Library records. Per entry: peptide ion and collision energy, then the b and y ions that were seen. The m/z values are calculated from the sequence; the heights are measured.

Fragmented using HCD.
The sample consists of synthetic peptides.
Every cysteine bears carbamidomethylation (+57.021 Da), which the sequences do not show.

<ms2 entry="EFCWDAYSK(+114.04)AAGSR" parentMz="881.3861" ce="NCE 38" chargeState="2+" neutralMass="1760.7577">
<msms>
<peak mz="175.119" i="25" ion="y1"/>
<peak mz="277.118" i="14" ion="b2"/>
<peak mz="319.172" i="17" ion="y3"/>
<peak mz="390.210" i="26" ion="y4"/>
<peak mz="437.149" i="13" ion="b3"/>
<peak mz="461.247" i="41" ion="y5"/>
<peak mz="703.385" i="17" ion="y6"/>
<peak mz="790.417" i="71" ion="y7"/>
<peak mz="953.480" i="71" ion="y8"/>
<peak mz="1024.517" i="100" ion="y9"/>
<peak mz="1139.544" i="100" ion="y10"/>
<peak mz="1325.623" i="51" ion="y11"/>
<peak mz="1485.654" i="10" ion="y12"/>
</msms>
</ms2>

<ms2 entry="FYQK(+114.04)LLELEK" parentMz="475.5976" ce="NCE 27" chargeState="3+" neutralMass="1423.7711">
<msms>
<peak mz="147.113" i="23" ion="y1"/>
<peak mz="276.155" i="23" ion="y2"/>
<peak mz="311.139" i="26" ion="b2"/>
<peak mz="316.187" i="10" ion="y5 2+"/>
<peak mz="341.171" i="6" ion="b4 2+"/>
<peak mz="372.729" i="3" ion="y6 2+"/>
<peak mz="389.239" i="40" ion="y3"/>
<peak mz="397.713" i="7" ion="b5 2+"/>
<peak mz="439.198" i="16" ion="b3"/>
<peak mz="493.798" i="10" ion="y7 2+"/>
<peak mz="518.282" i="92" ion="y4"/>
<peak mz="557.827" i="11" ion="y8 2+"/>
<peak mz="631.366" i="100" ion="y5"/>
<peak mz="639.359" i="13" ion="y9 2+"/>
<peak mz="681.336" i="18" ion="b4"/>
<peak mz="744.450" i="26" ion="y6"/>
<peak mz="794.420" i="28" ion="b5"/>
<peak mz="986.588" i="4" ion="y7"/>
<peak mz="1036.546" i="2" ion="b7"/>
</msms>
</ms2>

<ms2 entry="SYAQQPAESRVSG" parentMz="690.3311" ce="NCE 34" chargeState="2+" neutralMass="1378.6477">
<msms>
<peak mz="251.103" i="26" ion="b2"/>
<peak mz="322.140" i="13" ion="b3"/>
<peak mz="401.706" i="5" ion="y8 2+"/>
<peak mz="450.198" i="6" ion="b4"/>
<peak mz="505.273" i="14" ion="y5"/>
<peak mz="634.315" i="3" ion="y6"/>
<peak mz="705.353" i="6" ion="y7"/>
<peak mz="802.405" i="100" ion="y8"/>
<peak mz="930.464" i="16" ion="y9"/>
<peak mz="1058.522" i="6" ion="y10"/>
<peak mz="1129.560" i="8" ion="y11"/>
</msms>
</ms2>

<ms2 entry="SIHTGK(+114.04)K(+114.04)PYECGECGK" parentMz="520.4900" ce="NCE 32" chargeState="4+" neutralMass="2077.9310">
<msms>
<peak mz="147.113" i="5" ion="y1"/>
<peak mz="201.123" i="5" ion="b2"/>
<peak mz="204.134" i="13" ion="y2"/>
<peak mz="275.618" i="2" ion="y5 2+"/>
<peak mz="327.514" i="1" ion="b7 3+"/>
<peak mz="338.182" i="22" ion="b3"/>
<peak mz="355.633" i="13" ion="y6 2+"/>
<peak mz="364.165" i="41" ion="y3"/>
<peak mz="369.698" i="2" ion="b6 2+"/>
<peak mz="439.230" i="10" ion="b4"/>
<peak mz="457.233" i="3" ion="b10 3+"/>
<peak mz="490.767" i="14" ion="b7 2+"/>
<peak mz="493.208" i="15" ion="y4"/>
<peak mz="496.251" i="3" ion="b5"/>
<peak mz="539.294" i="3" ion="b8 2+"/>
<peak mz="550.229" i="100" ion="y5"/>
<peak mz="620.825" i="10" ion="b9 2+"/>
<peak mz="626.946" i="4" ion="y14 3+"/>
<peak mz="685.347" i="10" ion="b10 2+"/>
<peak mz="710.260" i="60" ion="y6"/>
<peak mz="738.389" i="6" ion="b6"/>
<peak mz="839.302" i="20" ion="y7"/>
<peak mz="980.527" i="5" ion="b7"/>
<peak mz="1002.366" i="8" ion="y8"/>
<peak mz="1099.418" i="8" ion="y9"/>
</msms>
</ms2>

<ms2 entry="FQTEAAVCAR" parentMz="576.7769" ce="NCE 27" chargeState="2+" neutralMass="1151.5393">
<msms>
<peak mz="175.119" i="3" ion="y1"/>
<peak mz="246.156" i="2" ion="y2"/>
<peak mz="276.134" i="37" ion="b2"/>
<peak mz="377.182" i="5" ion="b3"/>
<peak mz="406.187" i="10" ion="y3"/>
<peak mz="503.243" i="1" ion="y9 2+"/>
<peak mz="505.255" i="11" ion="y4"/>
<peak mz="506.225" i="2" ion="b4"/>
<peak mz="576.292" i="29" ion="y5"/>
<peak mz="647.329" i="29" ion="y6"/>
<peak mz="776.372" i="23" ion="y7"/>
<peak mz="877.420" i="100" ion="y8"/>
<peak mz="1005.478" i="1" ion="y9"/>
</msms>
</ms2>

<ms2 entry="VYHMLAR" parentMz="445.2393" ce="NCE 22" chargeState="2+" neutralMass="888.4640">
<msms>
<peak mz="175.119" i="3" ion="y1"/>
<peak mz="246.156" i="2" ion="y2"/>
<peak mz="263.139" i="7" ion="b2"/>
<peak mz="314.173" i="100" ion="y5 2+"/>
<peak mz="359.240" i="7" ion="y3"/>
<peak mz="395.705" i="31" ion="y6 2+"/>
<peak mz="400.198" i="14" ion="b3"/>
<peak mz="490.281" i="28" ion="y4"/>
<peak mz="531.238" i="2" ion="b4"/>
<peak mz="627.340" i="36" ion="y5"/>
<peak mz="644.323" i="2" ion="b5"/>
<peak mz="715.360" i="1" ion="b6"/>
<peak mz="790.403" i="5" ion="y6"/>
</msms>
</ms2>

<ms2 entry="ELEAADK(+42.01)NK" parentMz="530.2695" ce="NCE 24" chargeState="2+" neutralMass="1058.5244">
<msms>
<peak mz="147.113" i="5" ion="y1"/>
<peak mz="243.134" i="35" ion="b2"/>
<peak mz="261.156" i="13" ion="y2"/>
<peak mz="309.166" i="4" ion="y5 2+"/>
<peak mz="344.685" i="8" ion="y6 2+"/>
<peak mz="372.177" i="13" ion="b3"/>
<peak mz="400.195" i="18" ion="b7 2+"/>
<peak mz="409.206" i="12" ion="y7 2+"/>
<peak mz="431.261" i="19" ion="y3"/>
<peak mz="443.214" i="4" ion="b4"/>
<peak mz="465.748" i="6" ion="y8 2+"/>
<peak mz="514.251" i="3" ion="b5"/>
<peak mz="546.288" i="81" ion="y4"/>
<peak mz="617.325" i="97" ion="y5"/>
<peak mz="629.278" i="1" ion="b6"/>
<peak mz="688.362" i="100" ion="y6"/>
<peak mz="799.383" i="12" ion="b7"/>
<peak mz="817.405" i="75" ion="y7"/>
<peak mz="930.489" i="1" ion="y8"/>
</msms>
</ms2>

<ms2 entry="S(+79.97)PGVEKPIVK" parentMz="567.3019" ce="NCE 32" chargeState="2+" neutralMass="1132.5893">
<msms>
<peak mz="147.113" i="44" ion="y1"/>
<peak mz="246.181" i="25" ion="y2"/>
<peak mz="265.058" i="9" ion="b2"/>
<peak mz="322.080" i="6" ion="b3"/>
<peak mz="359.265" i="1" ion="y3"/>
<peak mz="406.766" i="16" ion="y7 2+"/>
<peak mz="421.148" i="2" ion="b4"/>
<peak mz="435.276" i="19" ion="y8 2+"/>
<peak mz="456.318" i="43" ion="y4"/>
<peak mz="483.803" i="100" ion="y9 2+"/>
<peak mz="584.413" i="22" ion="y5"/>
<peak mz="713.456" i="44" ion="y6"/>
<peak mz="812.524" i="82" ion="y7"/>
<peak mz="869.545" i="34" ion="y8"/>
<peak mz="888.423" i="3" ion="b8"/>
<peak mz="966.598" i="3" ion="y9"/>
<peak mz="987.491" i="2" ion="b9"/>
</msms>
</ms2>

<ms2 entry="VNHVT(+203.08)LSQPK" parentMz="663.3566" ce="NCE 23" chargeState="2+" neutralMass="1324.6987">
<msms>
<peak mz="244.166" i="25" ion="y2"/>
<peak mz="351.178" i="59" ion="b3"/>
<peak mz="450.246" i="45" ion="b4"/>
<peak mz="556.801" i="100" ion="y8 2+"/>
<peak mz="613.822" i="15" ion="y9 2+"/>
<peak mz="876.467" i="19" ion="y6"/>
<peak mz="975.536" i="13" ion="y7"/>
</msms>
</ms2>

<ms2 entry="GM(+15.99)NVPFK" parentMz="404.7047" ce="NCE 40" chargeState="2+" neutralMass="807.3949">
<msms>
<peak mz="147.113" i="64" ion="y1"/>
<peak mz="205.064" i="33" ion="b2"/>
<peak mz="294.181" i="71" ion="y2"/>
<peak mz="319.107" i="15" ion="b3"/>
<peak mz="391.234" i="100" ion="y3"/>
<peak mz="490.302" i="7" ion="y4"/>
<peak mz="604.345" i="3" ion="y5"/>
</msms>
</ms2>

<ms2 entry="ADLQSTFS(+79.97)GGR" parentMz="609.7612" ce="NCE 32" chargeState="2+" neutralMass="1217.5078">
<msms>
<peak mz="175.119" i="32" ion="y1"/>
<peak mz="187.071" i="32" ion="b2"/>
<peak mz="232.140" i="5" ion="y2"/>
<peak mz="289.162" i="37" ion="y3"/>
<peak mz="300.155" i="54" ion="b3"/>
<peak mz="302.118" i="4" ion="y5 2+"/>
<peak mz="428.214" i="7" ion="b4"/>
<peak mz="456.160" i="16" ion="y4"/>
<peak mz="574.243" i="11" ion="y10 2+"/>
<peak mz="603.229" i="7" ion="y5"/>
<peak mz="704.276" i="23" ion="y6"/>
<peak mz="791.308" i="100" ion="y7"/>
<peak mz="1032.451" i="6" ion="y9"/>
</msms>
</ms2>

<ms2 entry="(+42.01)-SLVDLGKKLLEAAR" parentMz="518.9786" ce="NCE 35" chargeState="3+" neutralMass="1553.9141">
<msms>
<peak mz="175.119" i="11" ion="y1"/>
<peak mz="243.134" i="19" ion="b2"/>
<peak mz="246.156" i="3" ion="y2"/>
<peak mz="280.164" i="1" ion="y5 2+"/>
<peak mz="317.193" i="20" ion="y3"/>
<peak mz="342.202" i="9" ion="b3"/>
<peak mz="400.753" i="9" ion="y7 2+"/>
<peak mz="446.236" i="32" ion="y4"/>
<peak mz="457.229" i="4" ion="b4"/>
<peak mz="464.801" i="9" ion="y8 2+"/>
<peak mz="493.311" i="31" ion="y9 2+"/>
<peak mz="549.853" i="52" ion="y10 2+"/>
<peak mz="555.350" i="1" ion="b10 2+"/>
<peak mz="559.320" i="41" ion="y5"/>
<peak mz="607.367" i="100" ion="y11 2+"/>
<peak mz="656.901" i="62" ion="y12 2+"/>
<peak mz="672.404" i="42" ion="y6"/>
<peak mz="713.443" i="11" ion="y13 2+"/>
<peak mz="800.499" i="32" ion="y7"/>
<peak mz="883.525" i="2" ion="b8"/>
<peak mz="928.594" i="3" ion="y8"/>
<peak mz="985.615" i="8" ion="y9"/>
<peak mz="996.609" i="1" ion="b9"/>
</msms>
</ms2>

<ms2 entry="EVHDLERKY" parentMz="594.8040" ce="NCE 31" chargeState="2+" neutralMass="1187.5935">
<msms>
<peak mz="182.081" i="2" ion="y1"/>
<peak mz="229.118" i="2" ion="b2"/>
<peak mz="310.176" i="3" ion="y2"/>
<peak mz="366.177" i="13" ion="b3"/>
<peak mz="440.220" i="1" ion="b7 2+"/>
<peak mz="466.277" i="7" ion="y3"/>
<peak mz="480.749" i="100" ion="y7 2+"/>
<peak mz="504.267" i="12" ion="b8 2+"/>
<peak mz="530.283" i="10" ion="y8 2+"/>
<peak mz="594.288" i="6" ion="b5"/>
<peak mz="708.404" i="17" ion="y5"/>
<peak mz="723.331" i="1" ion="b6"/>
<peak mz="823.431" i="32" ion="y6"/>
<peak mz="879.432" i="2" ion="b7"/>
<peak mz="960.490" i="10" ion="y7"/>
</msms>
</ms2>

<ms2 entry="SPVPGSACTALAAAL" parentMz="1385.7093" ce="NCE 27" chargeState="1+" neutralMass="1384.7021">
<msms>
<peak mz="438.235" i="3" ion="b5"/>
<peak mz="596.304" i="7" ion="b7"/>
<peak mz="756.334" i="7" ion="b8"/>
<peak mz="857.382" i="16" ion="b9"/>
<peak mz="928.419" i="36" ion="b10"/>
<peak mz="1041.503" i="58" ion="b11"/>
<peak mz="1102.556" i="100" ion="y12"/>
<peak mz="1112.541" i="65" ion="b12"/>
<peak mz="1183.578" i="68" ion="b13"/>
<peak mz="1201.625" i="6" ion="y13"/>
<peak mz="1254.615" i="61" ion="b14"/>
</msms>
</ms2>